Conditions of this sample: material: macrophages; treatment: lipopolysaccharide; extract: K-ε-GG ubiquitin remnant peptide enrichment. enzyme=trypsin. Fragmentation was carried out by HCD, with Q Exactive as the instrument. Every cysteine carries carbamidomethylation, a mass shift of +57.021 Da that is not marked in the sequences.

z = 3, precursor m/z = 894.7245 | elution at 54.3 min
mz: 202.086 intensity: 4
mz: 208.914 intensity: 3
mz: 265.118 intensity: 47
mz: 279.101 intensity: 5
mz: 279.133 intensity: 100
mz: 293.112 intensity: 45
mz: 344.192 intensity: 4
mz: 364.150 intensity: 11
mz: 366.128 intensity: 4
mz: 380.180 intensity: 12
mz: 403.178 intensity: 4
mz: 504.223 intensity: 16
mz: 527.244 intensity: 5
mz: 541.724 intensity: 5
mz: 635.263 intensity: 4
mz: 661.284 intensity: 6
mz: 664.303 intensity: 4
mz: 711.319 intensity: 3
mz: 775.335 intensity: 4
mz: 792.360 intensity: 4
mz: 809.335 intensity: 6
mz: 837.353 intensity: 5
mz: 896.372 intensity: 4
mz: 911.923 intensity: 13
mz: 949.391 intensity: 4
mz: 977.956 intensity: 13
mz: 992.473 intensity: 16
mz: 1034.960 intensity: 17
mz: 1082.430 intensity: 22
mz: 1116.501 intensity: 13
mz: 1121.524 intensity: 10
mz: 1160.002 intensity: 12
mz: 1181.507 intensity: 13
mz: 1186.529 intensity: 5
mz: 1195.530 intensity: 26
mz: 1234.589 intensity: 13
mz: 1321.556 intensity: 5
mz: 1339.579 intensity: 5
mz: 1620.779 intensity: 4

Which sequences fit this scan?
YEASYDMSDSGK(gg)LESLQHHEEL (99%)

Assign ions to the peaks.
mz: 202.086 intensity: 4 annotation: ?
mz: 208.914 intensity: 3 annotation: ?
mz: 265.118 intensity: 47 annotation: a2
mz: 279.101 intensity: 5 annotation: ?
mz: 279.133 intensity: 100 annotation: ?
mz: 293.112 intensity: 45 annotation: b2
mz: 344.192 intensity: 4 annotation: ?
mz: 364.150 intensity: 11 annotation: b3
mz: 366.128 intensity: 4 annotation: int(SYD)
mz: 380.180 intensity: 12 annotation: ?
mz: 403.178 intensity: 4 annotation: ?
mz: 504.223 intensity: 16 annotation: ?
mz: 527.244 intensity: 5 annotation: y4
mz: 541.724 intensity: 5 annotation: ?
mz: 635.263 intensity: 4 annotation: ?
mz: 661.284 intensity: 6 annotation: ?
mz: 664.303 intensity: 4 annotation: y5
mz: 711.319 intensity: 3 annotation: ?
mz: 775.335 intensity: 4 annotation: y6-17
mz: 792.360 intensity: 4 annotation: y6
mz: 809.335 intensity: 6 annotation: ?
mz: 837.353 intensity: 5 annotation: ?
mz: 896.372 intensity: 4 annotation: ?
mz: 911.923 intensity: 13 annotation: y15^2
mz: 949.391 intensity: 4 annotation: ?
mz: 977.956 intensity: 13 annotation: ?
mz: 992.473 intensity: 16 annotation: y8
mz: 1034.960 intensity: 17 annotation: y17^2
mz: 1082.430 intensity: 22 annotation: ?
mz: 1116.501 intensity: 13 annotation: y18^2
mz: 1121.524 intensity: 10 annotation: y9
mz: 1160.002 intensity: 12 annotation: y19^2
mz: 1181.507 intensity: 13 annotation: ?
mz: 1186.529 intensity: 5 annotation: y20-18^2
mz: 1195.530 intensity: 26 annotation: y20^2
mz: 1234.589 intensity: 13 annotation: y10
mz: 1321.556 intensity: 5 annotation: ?
mz: 1339.579 intensity: 5 annotation: ?
mz: 1620.779 intensity: 4 annotation: y13

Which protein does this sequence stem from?
ATP-dependent 6-phosphofructokinase, platelet type (Pfkp, Q9WUA3), residues 763 to 784.

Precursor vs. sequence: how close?
Computed m/z 894.7257, giving -1.3 ppm error.